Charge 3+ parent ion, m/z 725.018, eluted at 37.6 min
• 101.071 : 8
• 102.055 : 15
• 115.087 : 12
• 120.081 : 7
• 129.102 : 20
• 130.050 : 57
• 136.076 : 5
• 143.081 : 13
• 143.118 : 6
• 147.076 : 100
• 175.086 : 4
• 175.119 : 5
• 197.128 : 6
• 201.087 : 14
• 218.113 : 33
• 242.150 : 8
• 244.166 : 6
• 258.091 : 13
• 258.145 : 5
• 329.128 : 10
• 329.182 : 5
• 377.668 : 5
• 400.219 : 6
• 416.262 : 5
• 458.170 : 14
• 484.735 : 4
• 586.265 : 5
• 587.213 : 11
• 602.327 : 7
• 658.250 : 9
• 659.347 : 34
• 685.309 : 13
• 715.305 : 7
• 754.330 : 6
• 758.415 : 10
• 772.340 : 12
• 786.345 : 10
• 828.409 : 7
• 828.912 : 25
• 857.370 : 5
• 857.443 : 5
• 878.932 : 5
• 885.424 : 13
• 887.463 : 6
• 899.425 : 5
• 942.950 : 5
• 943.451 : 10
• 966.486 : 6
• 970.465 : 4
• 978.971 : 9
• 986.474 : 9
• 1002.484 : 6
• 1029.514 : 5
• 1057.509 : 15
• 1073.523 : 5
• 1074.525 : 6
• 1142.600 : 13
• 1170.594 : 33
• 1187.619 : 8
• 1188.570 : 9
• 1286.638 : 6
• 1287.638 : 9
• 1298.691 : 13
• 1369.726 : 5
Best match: not identified

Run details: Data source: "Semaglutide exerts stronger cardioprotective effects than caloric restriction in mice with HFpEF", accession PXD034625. The biological source of the sample is Mus musculus. Sample details: material: blood plasma. Protease used: trypsin. Dissociation method: HCD.